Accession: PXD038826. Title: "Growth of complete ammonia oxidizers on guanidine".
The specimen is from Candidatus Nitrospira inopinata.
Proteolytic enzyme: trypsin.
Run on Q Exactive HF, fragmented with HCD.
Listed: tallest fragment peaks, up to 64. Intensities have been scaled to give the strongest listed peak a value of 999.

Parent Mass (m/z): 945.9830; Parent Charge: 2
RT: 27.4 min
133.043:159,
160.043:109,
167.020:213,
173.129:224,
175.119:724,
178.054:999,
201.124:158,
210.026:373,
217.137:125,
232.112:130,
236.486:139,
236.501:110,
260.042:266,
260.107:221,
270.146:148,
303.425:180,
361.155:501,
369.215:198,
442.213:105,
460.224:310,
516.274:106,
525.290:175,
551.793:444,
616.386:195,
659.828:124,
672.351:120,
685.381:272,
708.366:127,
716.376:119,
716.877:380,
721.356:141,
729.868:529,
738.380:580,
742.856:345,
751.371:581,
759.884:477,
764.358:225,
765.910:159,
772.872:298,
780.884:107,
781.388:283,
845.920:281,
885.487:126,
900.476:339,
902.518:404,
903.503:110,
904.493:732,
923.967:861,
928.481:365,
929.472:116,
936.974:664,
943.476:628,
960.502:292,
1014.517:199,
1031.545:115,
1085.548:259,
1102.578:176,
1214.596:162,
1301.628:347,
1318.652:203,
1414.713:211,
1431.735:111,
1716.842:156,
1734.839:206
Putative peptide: TVC[Carbamidomethyl]VLSEAAPSYAPNRR, 99%
Elemental formula: C80H131N25O26S
Calculated monoisotopic mass: 1889.9418 Da
Bonds covered: 8 of 16
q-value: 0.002
Protein match: Amine oxidase, flavin-containing (NITINOP_0921, A0A0S4KRQ6)
Position in protein: 299-315
Organism: Candidatus Nitrospira
Observed mass: 1889.951 Da
Residues whose order the peaks leave open: T1-V2, S6-E7, P10-R16
What each peak is:
mz,ion
175.12,y1
936.97,precursor-H2O 2+
943.48,y8-NH3
361.16,b3
551.79,y10 2+
1301.63,y12-NH3
460.22,b4
960.50,y8
845.92,y15 2+
1085.55,y10-NH3
173.13,a2
1414.71,y13-NH3
1318.65,y12
1014.52,y9-NH3
1102.58,y10
525.29,y4-NH3
1214.60,y11-NH3
133.04,C(cam) immonium
765.91,y14 2+
201.12,b2
1716.84,b16
659.83,y12 2+
716.38,y13 2+
1031.55,y9
1431.74,y13
516.27,y9 2+
442.21,b4-H2O